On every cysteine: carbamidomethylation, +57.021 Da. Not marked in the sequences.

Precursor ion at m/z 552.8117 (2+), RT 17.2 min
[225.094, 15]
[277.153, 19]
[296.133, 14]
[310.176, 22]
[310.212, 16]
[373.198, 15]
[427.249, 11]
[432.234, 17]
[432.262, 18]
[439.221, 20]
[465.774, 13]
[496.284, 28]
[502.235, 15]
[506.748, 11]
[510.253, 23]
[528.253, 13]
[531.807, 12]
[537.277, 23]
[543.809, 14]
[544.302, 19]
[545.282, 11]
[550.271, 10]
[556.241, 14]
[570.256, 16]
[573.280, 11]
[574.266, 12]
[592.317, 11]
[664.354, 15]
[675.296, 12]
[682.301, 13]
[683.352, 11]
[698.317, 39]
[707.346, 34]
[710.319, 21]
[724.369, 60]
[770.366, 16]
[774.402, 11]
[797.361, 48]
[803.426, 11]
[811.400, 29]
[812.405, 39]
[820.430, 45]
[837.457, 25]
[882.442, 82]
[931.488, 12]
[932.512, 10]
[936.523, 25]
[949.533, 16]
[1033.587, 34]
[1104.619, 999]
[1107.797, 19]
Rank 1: APVIYETRR [high]
Calculated monoisotopic mass: 1103.6087 Da; Precursor error: +0.1 ppm; Intensity explained: 63%; Bond coverage: 6 of 8; Species: Flavobacterium johnsoniae
Fragment assignments: 432.262: y3, 724.369: y5, 837.457: y6, 936.523: y7, 1033.587: y8, 774.402: b7, 707.346: y5-NH3, 820.430: y6-NH3, 543.809: prec-H2O^2, 544.302: prec-NH3^2, 1104.619: prec
Probable co-eluting peptide: SHAIQMEYK (2+, m/z 553.77): 296.133: b3, 310.176: y2, 537.277: b5, 570.256: y4, 698.317: y5, 797.361: b7, 811.400: y6, 882.442: y7

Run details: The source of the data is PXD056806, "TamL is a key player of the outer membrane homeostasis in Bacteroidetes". Sampled organism(s): Flavobacterium johnsoniae. Proteins were subjected to digestion with trypsin. Measurements were performed with timsTOF Pro as the instrument.